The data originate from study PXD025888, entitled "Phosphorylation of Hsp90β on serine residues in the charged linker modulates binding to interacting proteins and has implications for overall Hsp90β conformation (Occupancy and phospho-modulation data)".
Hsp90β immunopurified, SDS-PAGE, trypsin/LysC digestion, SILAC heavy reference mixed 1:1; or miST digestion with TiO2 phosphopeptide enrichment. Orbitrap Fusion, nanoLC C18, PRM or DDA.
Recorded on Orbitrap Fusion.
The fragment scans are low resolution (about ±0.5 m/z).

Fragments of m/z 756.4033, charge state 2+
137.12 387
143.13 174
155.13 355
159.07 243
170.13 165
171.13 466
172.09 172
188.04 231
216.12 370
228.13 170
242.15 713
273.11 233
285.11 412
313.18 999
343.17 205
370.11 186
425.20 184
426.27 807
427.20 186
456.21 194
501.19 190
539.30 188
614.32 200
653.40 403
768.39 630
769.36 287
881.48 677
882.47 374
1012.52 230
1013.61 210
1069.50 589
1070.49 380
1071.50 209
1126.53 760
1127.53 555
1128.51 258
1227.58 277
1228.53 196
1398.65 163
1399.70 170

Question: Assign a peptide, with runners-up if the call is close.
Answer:
- IGNTGGMLDNILASK(+8.01) (almost certain, 99%)

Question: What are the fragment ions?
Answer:
m/z 313.18: y3
m/z 426.27: y4
m/z 1126.53: y11
m/z 242.15: y2
m/z 881.48: y8
m/z 768.39: y7
m/z 1069.50: y10
m/z 1127.53: y11 isotope
m/z 171.13: b2
m/z 285.11: b3
m/z 653.40: y6
m/z 137.12: y1-H2O
m/z 1070.49: y10 isotope
m/z 882.47: y8 isotope
m/z 155.13: y1
m/z 769.36: y7 isotope
m/z 1227.58: y12
m/z 1012.52: y9
m/z 614.32: y12^2+ or b7-NH3
m/z 1228.53: y12 isotope
m/z 539.30: y5
m/z 427.20: y4 isotope
m/z 425.20: b5-H2O
m/z 143.13: a2
m/z 1399.70: y14 isotope
m/z 1398.65: y14

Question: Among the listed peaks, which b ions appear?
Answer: b2 and b3.